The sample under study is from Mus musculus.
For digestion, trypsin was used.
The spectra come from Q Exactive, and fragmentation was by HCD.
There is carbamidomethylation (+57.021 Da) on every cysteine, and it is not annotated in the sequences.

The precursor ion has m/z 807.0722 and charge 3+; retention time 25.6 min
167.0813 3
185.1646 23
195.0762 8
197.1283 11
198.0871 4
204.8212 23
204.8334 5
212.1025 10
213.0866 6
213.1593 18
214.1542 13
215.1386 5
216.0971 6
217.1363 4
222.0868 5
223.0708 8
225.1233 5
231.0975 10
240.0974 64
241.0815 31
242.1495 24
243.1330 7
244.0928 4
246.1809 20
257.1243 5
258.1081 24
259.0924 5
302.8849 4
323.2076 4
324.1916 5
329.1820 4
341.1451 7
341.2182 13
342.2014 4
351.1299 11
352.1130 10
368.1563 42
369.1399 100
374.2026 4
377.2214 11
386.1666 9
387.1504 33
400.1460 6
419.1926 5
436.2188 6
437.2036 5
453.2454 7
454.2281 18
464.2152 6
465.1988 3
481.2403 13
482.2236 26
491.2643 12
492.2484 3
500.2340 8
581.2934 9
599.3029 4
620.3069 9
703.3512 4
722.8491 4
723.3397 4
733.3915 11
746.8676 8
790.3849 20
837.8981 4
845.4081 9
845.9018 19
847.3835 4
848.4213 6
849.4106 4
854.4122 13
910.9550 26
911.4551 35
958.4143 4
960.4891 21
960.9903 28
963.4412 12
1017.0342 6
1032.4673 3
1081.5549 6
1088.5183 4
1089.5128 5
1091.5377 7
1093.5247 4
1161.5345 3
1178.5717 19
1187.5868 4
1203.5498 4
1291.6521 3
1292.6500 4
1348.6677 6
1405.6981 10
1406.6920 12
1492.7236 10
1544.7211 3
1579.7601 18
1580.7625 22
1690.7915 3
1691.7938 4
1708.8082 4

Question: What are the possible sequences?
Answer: EQQ[Deamidated]IVIQSSGGLSKDDIENMVK
Confidence in the match: confident, 98%

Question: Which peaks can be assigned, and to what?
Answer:
m/z 369.1399: b3-H2O
m/z 240.0974: b2-H2O
m/z 911.4551: y17++ 13C
m/z 387.1504: b3
m/z 241.0815: b2-NH3
m/z 960.9903: y18++ 13C
m/z 910.9550: y17++
m/z 482.2236: y8++
m/z 242.1495: internal IQ
m/z 258.1081: b2
m/z 185.1646: internal IV-CO
m/z 1580.7625: y15 13C
m/z 960.4891: y18++
m/z 790.3849: y15++
m/z 246.1809: y2
m/z 845.9018: y16-NH3++
m/z 1178.5717: y10
m/z 1579.7601: y15
m/z 213.1593: internal IV
m/z 341.2182: internal VIQ
m/z 214.1542: internal IQ-CO
m/z 854.4122: y16++
m/z 963.4412: y8
m/z 491.2643: y4
m/z 1406.6920: y13 13C
m/z 377.2214: y3
m/z 733.3915: y6
m/z 1405.6981: y13
m/z 1492.7236: y14
m/z 845.4081: y16-H2O++
m/z 620.3069: y5
m/z 581.2934: b5-H2O
m/z 500.2340: b4
m/z 746.8676: y14++
m/z 1091.5377: y9
m/z 243.1330: internal Q[Deamidated]I
m/z 216.0971: internal QS
m/z 1017.0342: y19++
m/z 1081.5549: y20++
m/z 1348.6677: y12
m/z 848.4213: y7
m/z 215.1386: internal Q[Deamidated]I-CO
m/z 1292.6500: y11 13C
m/z 1691.7938: y16-NH3 13C
m/z 599.3029: b5
m/z 342.2014: internal Q[Deamidated]IV
m/z 329.1820: internal IQS
m/z 198.0871: internal QS-H2O
m/z 244.0928: internal EN
m/z 703.3512: y13++
m/z 1690.7915: y16-NH3
m/z 1291.6521: y11
m/z 1161.5345: y10-NH3

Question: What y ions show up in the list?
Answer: y2, y3, y4, y5, y6, y7, y8, y9, y10, y11, y12, y13, y14, y15, y16, y17, y18, y19 and y20.